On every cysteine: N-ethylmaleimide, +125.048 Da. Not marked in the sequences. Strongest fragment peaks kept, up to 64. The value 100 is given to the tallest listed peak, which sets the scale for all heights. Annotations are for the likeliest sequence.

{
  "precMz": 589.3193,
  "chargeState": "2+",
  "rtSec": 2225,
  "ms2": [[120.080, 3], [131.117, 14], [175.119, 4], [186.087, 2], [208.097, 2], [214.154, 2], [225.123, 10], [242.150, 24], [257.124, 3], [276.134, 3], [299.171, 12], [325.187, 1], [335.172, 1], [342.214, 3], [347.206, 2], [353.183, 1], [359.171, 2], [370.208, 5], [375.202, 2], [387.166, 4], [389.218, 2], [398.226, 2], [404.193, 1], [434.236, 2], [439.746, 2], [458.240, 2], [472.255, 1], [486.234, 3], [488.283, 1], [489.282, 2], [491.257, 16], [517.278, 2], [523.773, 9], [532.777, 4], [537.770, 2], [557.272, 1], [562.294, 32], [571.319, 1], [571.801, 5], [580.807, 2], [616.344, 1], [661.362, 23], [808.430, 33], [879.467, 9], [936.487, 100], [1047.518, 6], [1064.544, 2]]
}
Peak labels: {"imm(F)": 120.080, "y1": 175.119, "QG internal": 186.087, "a2": 214.154, "b2-NH3": 225.123, "b2": 242.150, "QGA internal": 257.124, "GAF internal": 276.134, "b3": 299.171, "a4": 342.214, "y3": 347.206, "b4-NH3": 353.183, "b4": 370.208, "GAFV internal": 375.202, "AFVA internal": 389.218, "QGAF internal": 404.193, "y4": 434.236, "a5": 489.282, "y5": 491.257, "b5": 517.278, "y11-H2O^2+": 523.773, "y11^2+": 532.777, "y6": 562.294, "parent-NH3^2+": 580.807, "b6": 616.344, "y7": 661.362, "y8": 808.430, "y9": 879.467, "y10": 936.487, "y11-NH3": 1047.518, "y11": 1064.544}
Proposed peptide: LQGAFVAGSTAR
Est. probability: 99%
Other possibilities: none
Formula: C51H84N16O16
Calculated mass: 1176.6251 Da
Precursor error: -0.9 ppm
Bonds covered: 10 of 11
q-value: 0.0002
Residues whose order the peaks leave open: T10-A11

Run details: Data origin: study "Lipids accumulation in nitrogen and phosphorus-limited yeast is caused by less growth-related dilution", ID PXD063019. The study's record names Yarrowia lipolytica and Rhodotorula toruloides. Sample conditions: strain: IFO0880; material: cells; method: label-free data-dependent acquisition, Orbitrap Fusion Lumos. Cleavage enzyme: trypsin. The fragments were produced by HCD.